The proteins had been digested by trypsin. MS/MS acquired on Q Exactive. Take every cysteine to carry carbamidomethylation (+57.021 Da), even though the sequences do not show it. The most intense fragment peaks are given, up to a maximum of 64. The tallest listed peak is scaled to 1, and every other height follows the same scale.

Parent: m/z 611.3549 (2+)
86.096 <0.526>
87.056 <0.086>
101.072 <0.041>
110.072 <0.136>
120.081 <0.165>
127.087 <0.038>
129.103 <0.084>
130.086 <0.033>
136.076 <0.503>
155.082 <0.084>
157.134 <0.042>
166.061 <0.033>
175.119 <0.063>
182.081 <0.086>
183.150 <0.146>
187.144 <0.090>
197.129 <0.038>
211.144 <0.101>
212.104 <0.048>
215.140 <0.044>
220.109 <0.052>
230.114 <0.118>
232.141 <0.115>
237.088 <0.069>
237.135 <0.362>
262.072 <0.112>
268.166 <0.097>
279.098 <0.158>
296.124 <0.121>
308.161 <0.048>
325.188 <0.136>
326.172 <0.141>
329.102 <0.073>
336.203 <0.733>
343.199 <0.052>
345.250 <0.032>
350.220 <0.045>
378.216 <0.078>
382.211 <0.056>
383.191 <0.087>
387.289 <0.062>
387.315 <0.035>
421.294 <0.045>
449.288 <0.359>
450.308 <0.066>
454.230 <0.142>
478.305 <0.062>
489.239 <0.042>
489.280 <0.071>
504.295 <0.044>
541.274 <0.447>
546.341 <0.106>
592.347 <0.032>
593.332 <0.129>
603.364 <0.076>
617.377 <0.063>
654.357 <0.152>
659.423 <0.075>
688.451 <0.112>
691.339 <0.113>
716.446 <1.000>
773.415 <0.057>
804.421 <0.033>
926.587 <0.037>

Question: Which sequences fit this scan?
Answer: VHVLPLGPLNY
Posterior probability: 0.99

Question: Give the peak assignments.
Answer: 86.096 is imm L/I; 87.056 is imm N; 110.072 is imm H; 127.087 is internal GP-CO; 136.076 is imm Y; 155.082 is internal GP; 182.081 is y1; 183.150 is internal LP-CO; 211.144 is internal LP; 237.135 is b2; 268.166 is internal PLG; 279.098 is y2-NH3; 296.124 is y2; 325.188 is internal PLN; 336.203 is b3; 350.220 is internal HVL; 382.211 is internal GPLN; 421.294 is a4; 449.288 is b4; 478.305 is internal PLGPL; 489.239 is y4-NH3; 546.341 is b5; 592.347 is internal PLGPLN; 659.423 is b6; 688.451 is a7; 716.446 is b7; 773.415 is y7; 926.587 is b9